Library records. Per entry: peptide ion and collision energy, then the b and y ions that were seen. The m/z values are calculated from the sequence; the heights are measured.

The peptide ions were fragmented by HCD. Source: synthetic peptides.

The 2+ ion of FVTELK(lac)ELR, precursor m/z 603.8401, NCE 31
175.119 30 y1
247.144 31 b2
288.203 14 y2
309.184 1 y4++
348.192 8 b3
365.727 4 y5++
417.246 13 y3
477.234 4 b4
480.772 4 y7++
617.362 23 y4
730.446 37 y5
859.488 22 y6
960.536 100 y7
1059.604 7 y8

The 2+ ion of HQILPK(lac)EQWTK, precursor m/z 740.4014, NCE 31
147.113 17 y1
248.160 23 y2
266.125 86 b2
379.209 42 b3
459.756 2 b7++
492.293 36 b4
494.759 9 y7++
562.298 11 y4
616.825 2 b9++
667.349 1 b10++
671.872 3 y10++
691.341 14 y5
891.457 7 y6
918.504 7 b7
988.510 100 y7
1046.563 7 b8
1101.594 28 y8
1214.678 38 y9
1232.642 2 b9
1333.690 2 b10
1342.737 8 y10

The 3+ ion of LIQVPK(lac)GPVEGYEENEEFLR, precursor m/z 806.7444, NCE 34
175.119 100 y1
227.175 69 b2
288.203 24 y2
355.234 68 b3
435.271 28 y3
564.314 10 y4
693.357 11 y5
807.400 45 y6
936.442 48 y7
982.965 26 y16++
992.481 19 b17++
1065.485 47 y8
1285.570 44 y10
1414.612 15 y11
1667.755 16 y14

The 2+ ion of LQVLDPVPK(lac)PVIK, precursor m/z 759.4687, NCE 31
147.113 3 y1
242.150 100 b2
260.197 3 y2
341.218 38 b3
377.247 3 y6++
454.302 3 b4
456.318 37 y4
475.308 2 y8++
532.821 2 y9++
569.329 6 b5
656.434 4 y5
753.487 49 y6
765.451 3 b7
852.555 2 y7
949.608 51 y8
1062.619 1 b9
1064.635 16 y9
1177.719 13 y10
1258.741 1 b11
1276.787 9 y11
1404.846 1 y12